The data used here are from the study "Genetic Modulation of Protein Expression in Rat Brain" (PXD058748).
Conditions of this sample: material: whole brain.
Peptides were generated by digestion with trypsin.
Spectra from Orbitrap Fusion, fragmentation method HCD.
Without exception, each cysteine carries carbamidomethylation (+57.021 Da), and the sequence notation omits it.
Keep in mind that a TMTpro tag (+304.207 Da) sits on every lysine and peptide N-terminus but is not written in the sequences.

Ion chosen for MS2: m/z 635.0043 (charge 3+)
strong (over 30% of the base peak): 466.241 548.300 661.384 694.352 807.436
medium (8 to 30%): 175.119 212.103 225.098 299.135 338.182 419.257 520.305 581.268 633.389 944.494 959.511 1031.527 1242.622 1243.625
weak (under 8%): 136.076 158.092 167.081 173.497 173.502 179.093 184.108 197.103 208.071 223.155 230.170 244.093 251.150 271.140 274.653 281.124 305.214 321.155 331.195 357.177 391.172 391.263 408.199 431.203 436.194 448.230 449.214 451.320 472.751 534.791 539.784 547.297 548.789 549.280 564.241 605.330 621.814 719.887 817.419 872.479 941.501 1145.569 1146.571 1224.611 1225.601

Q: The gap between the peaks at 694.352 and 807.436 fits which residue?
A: With a residue mass of 113.084, leucine or isoleucine (L/I) matches the gap of 113.084.

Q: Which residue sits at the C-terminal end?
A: Arginine [R].

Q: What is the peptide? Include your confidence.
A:
- NEIPNSHILDQYR	very high, 99%

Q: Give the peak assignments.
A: 136.076 [immonium Y]; 158.092 [y1-NH3]; 175.119 [y1]; 184.108 [PN-CO internal]; 197.103 [SH-CO internal]; 212.103 [PN internal]; 223.155 [HI-CO internal]; 225.098 [SH internal]; 244.093 [DQ internal]; 251.150 [HI internal]; 281.124 [PNS-H2O internal]; 299.135 [PNS internal]; 305.214 [cleaved tag]; 321.155 [y2-NH3]; 338.182 [y2]; 357.177 [LDQ internal]; 391.263 [a1]; 419.257 [b1]; 436.194 [PNSH internal]; 448.230 [y3-H2O]; 449.214 [y3-NH3]; 466.241 [y3]; 472.751 [y7^2]; 520.305 [a2]; 539.784 [b7-H2O^2]; 548.300 [b2]; 548.789 [b7^2]; 549.280 [PNSHI internal]; 564.241 [y4-NH3]; 581.268 [y4]; 605.330 [b8^2]; 621.814 [y10^2]; 633.389 [a3]; 661.384 [b3]; 694.352 [y5]; 807.436 [y6]; 872.479 [b5]; 941.501 [b6-H2O]; 944.494 [y7]; 959.511 [b6]; 1031.527 [y8]; 1145.569 [y9]; 1146.571 [y9 isotope]; 1224.611 [y10-H2O]; 1225.601 [y10-NH3]; 1242.622 [y10]; 1243.625 [y10 isotope]

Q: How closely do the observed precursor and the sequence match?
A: The theoretical m/z is 635.0046, which gives an error of -0.5 ppm.

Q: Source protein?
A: Cystathionine beta-synthase (Cbs, P32232), residues 209 to 221.

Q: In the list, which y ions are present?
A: y1, y2, y3, y4, y5, y6, y7, y8, y9 and y10.

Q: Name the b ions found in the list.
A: b1, b2, b3, b5, b6, b7 and b8.